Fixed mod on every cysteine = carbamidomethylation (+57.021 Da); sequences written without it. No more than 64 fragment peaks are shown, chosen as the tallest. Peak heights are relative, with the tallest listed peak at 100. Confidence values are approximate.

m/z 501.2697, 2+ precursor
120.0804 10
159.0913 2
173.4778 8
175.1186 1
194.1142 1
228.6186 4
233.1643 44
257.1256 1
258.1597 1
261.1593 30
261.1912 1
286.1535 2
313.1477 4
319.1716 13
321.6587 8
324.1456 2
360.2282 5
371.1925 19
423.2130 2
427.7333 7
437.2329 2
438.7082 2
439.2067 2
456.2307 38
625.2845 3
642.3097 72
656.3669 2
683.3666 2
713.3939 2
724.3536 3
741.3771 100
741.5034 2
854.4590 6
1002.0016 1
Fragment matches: 741.3771 [y6]; 642.3097 [y5]; 233.1643 [a2]; 456.2307 [y4]; 261.1593 [b2]; 371.1925 [y6^2+]; 319.1716 [y3]; 120.0804 [immonium F]; 321.6587 [y5^2+]; 427.7333 [y7^2+]; 854.4590 [y7]; 360.2282 [b3]; 228.6186 [y4^2+]; 313.1477 [y5-NH3^2+]; 724.3536 [y6-NH3]; 625.2845 [y5-NH3]; 286.1535 [int(VW)]; 423.2130 [int(VWH)]; 159.0913 [immonium W]; 439.2067 [y4-NH3]; 324.1456 [int(WH)]; 683.3666 [b5]; 258.1597 [int(VW-CO)]; 175.1186 [y1]
Assignment: FIVWHGSR
Probability correct: 0.99
Next best: none
Calculated mass: 1000.5243 Da | Mass error: +0.6 ppm | Explained intensity: 94% | Bond coverage: 6 of 7 | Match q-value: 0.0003

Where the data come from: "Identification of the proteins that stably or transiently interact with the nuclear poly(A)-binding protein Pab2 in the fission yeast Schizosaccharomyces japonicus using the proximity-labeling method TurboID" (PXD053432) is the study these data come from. Origin (species): Schizosaccharomyces japonicus. Experimental condition: material: vegetative cells; genotype: Pab2-TurboID fusion; treatment: bait: Pab2-TurboID proximity labeling; extract: streptavidin enrichment of biotinylated proteins. The peptides result from digestion with trypsin. Which instrument and fragmentation? Orbitrap Fusion and HCD.